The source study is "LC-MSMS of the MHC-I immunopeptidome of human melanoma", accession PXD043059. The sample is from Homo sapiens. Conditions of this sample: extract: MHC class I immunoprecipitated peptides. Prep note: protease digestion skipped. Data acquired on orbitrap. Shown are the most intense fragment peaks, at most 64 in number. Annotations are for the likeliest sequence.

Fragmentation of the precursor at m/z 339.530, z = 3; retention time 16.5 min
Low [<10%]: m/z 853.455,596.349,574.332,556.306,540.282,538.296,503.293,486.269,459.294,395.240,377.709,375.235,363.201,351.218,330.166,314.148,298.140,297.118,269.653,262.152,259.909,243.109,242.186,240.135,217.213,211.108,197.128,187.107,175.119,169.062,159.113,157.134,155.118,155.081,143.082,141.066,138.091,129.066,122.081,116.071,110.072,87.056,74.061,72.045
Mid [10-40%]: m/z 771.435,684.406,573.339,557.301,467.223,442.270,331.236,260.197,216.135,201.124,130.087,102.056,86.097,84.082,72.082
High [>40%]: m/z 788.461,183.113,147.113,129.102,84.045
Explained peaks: imm(V) 72.082 | y1++ 74.061 | imm(E-H2O) 84.045 | imm(K-NH3) 84.082 | imm(L/I) 86.097 | imm(N) 87.056 | a1 102.056 | y1-H2O 129.102 | y1-NH3 130.087 | y1 147.113 | internal VS-CO 159.113 | internal VS 187.107 | a2 201.124 | b2-H2O 211.108 | internal SK 216.135 | y2-H2O 242.186 | internal NQ 243.109 | y2 260.197 | b3-H2O 298.140 | internal NQA 314.148 | y3 331.236 | y6++ 351.218 | y4-NH3 442.270 | y4 459.294 | b5-H2O 540.282 | y5-NH3 556.306 | y5 573.339 | y6-NH3 684.406 | y7-NH3 771.435 | y7 788.461 | b8-NH3 853.455
Interpretation: EVSKNQALK 99%
Modifications: none | Calculated monoisotopic mass: 1015.5662 Da | Matched intensity: 69% | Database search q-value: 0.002 | Residues whose order the peaks leave open: E1-V2